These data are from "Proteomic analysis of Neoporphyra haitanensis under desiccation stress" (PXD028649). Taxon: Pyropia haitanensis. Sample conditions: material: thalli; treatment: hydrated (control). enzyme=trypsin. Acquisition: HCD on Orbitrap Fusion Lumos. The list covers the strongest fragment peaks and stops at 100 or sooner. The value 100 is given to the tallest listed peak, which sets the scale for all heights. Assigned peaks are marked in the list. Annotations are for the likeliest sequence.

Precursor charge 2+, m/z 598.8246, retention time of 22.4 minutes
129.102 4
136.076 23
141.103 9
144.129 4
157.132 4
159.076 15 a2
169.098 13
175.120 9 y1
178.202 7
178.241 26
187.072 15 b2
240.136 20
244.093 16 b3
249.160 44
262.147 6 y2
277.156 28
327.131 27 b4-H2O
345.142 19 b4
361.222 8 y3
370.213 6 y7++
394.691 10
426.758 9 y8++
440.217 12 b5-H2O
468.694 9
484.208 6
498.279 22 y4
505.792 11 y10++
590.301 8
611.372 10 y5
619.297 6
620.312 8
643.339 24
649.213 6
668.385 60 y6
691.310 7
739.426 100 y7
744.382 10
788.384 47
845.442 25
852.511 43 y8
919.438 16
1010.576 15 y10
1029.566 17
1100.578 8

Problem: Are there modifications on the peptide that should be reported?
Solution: No.

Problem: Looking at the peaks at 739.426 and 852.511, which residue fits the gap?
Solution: Spacing 113.085 -> leucine or isoleucine (L/I), residue mass 113.084.

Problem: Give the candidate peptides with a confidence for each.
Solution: DAGTIAGLHVSR (0.99)

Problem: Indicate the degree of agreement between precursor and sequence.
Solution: The calculated m/z is 598.8227, so the error is +3.1 ppm.